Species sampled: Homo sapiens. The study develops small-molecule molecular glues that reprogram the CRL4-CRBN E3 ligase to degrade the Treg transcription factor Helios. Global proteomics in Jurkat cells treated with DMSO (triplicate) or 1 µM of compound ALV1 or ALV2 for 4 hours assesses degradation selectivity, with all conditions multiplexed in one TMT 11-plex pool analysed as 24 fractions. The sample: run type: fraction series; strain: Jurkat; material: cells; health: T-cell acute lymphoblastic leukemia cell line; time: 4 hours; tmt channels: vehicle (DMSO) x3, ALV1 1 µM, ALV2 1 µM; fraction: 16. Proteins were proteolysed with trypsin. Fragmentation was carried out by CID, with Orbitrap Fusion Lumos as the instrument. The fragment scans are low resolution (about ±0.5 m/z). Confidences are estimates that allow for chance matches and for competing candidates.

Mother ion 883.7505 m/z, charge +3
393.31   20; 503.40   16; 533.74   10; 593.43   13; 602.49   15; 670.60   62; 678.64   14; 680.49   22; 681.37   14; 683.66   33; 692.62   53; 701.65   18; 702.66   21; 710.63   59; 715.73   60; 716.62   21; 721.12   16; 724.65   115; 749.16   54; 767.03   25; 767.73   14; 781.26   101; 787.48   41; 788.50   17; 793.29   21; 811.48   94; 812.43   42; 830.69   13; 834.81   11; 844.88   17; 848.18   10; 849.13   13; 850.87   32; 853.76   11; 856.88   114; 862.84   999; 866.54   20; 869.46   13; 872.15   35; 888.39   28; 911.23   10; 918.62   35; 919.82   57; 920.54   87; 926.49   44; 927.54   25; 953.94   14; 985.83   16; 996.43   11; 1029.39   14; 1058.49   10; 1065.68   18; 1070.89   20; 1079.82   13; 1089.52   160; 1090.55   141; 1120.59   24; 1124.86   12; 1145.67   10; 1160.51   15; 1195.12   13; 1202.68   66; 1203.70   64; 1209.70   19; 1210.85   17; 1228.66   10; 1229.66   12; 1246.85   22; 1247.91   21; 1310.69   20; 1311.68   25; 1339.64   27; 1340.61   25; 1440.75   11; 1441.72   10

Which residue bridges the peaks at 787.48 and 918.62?
A residue mass of 131.04, that of methionine (M), matches the observed gap of 131.14.

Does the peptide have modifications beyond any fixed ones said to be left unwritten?
Yes, modified as follows: a TMT 6/10/11-plex tag on the N-terminus and oxidation on M9.

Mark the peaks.
393.31 (y3 +MSR) | 680.49 (y6 +STV) | 811.48 (y7 +M) | 926.49 (y8 +D) | 1089.52 (y9 +Y) | 1202.68 (y10 +I) | 1339.64 (y11 +H) | 670.60 (y11++) | 1440.75 (y12 +T) | 787.48 (b7) | 918.62 (b8 +M) | 1310.69 (b12) | 724.65 (b13++ +H) | 781.26 (b14++ +I) | 862.84 (b15++ +Y) | 788.50 (b7 isotope) | 812.43 (y7 isotope) | 927.54 (y8 isotope) | 1090.55 (y9 isotope) | 1340.61 (y11 isotope) | 1441.72 (y12 isotope)

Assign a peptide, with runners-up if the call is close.
1) [TMT6plex]-TATVGGAMM[Oxidation]GSTHIYDMSTVMSR, 0.90
2) [TMT6plex]-TATVGGAM[Oxidation]MGSTHIYDMSTVMSR, 0.05
Same sequence; the site is what is uncertain.

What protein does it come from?
Splicing factor 3B subunit 2 (SF3B2, Q13435), residues 792 to 814.

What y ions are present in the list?
y3, y6, y7, y8, y9, y10, y11 and y12.

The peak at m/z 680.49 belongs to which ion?
m/z 680.49 = y6; the last 6 residues (STVMSR), charge 1+.

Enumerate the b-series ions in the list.
b7, b8, b12, b13, b14 and b15.